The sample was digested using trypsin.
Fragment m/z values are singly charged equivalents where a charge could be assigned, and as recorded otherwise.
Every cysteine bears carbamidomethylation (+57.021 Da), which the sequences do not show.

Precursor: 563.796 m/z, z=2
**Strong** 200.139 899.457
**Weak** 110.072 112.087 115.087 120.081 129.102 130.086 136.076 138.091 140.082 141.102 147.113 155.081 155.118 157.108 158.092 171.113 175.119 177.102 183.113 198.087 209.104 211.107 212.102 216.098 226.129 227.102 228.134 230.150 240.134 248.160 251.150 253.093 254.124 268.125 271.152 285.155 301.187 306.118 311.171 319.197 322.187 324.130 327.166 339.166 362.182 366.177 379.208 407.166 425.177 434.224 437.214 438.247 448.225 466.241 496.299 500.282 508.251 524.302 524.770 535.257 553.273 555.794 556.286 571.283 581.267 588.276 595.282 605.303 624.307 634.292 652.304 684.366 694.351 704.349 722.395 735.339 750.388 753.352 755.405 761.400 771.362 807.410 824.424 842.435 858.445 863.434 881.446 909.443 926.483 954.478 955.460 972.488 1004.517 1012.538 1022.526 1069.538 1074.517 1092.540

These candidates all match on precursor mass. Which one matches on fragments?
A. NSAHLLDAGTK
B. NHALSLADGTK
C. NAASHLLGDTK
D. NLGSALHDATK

D.

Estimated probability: 99%
Labelled peaks:
147.113	y1
248.160	y2
319.197	y3
434.224	y4
571.283	y5
684.366	y6
755.405	y7
842.435	y8
899.457	y9
1012.538	y10
228.134	b2
285.155	b3
129.102	y1-H2O
130.086	y1-NH3
230.150	y2-H2O
301.187	y3-H2O
553.273	y5-H2O
824.424	y8-H2O
881.446	y9-H2O
211.107	b2-NH3
200.139	a2
171.113	LG internal
198.087	GSA-H2O internal
216.098	GSA internal
251.150	LH internal
253.093	HD internal
322.187	ALH internal
324.130	HDA internal
366.177	LHD internal
425.177	HDAT internal
437.214	ALHD internal
110.072	immonium H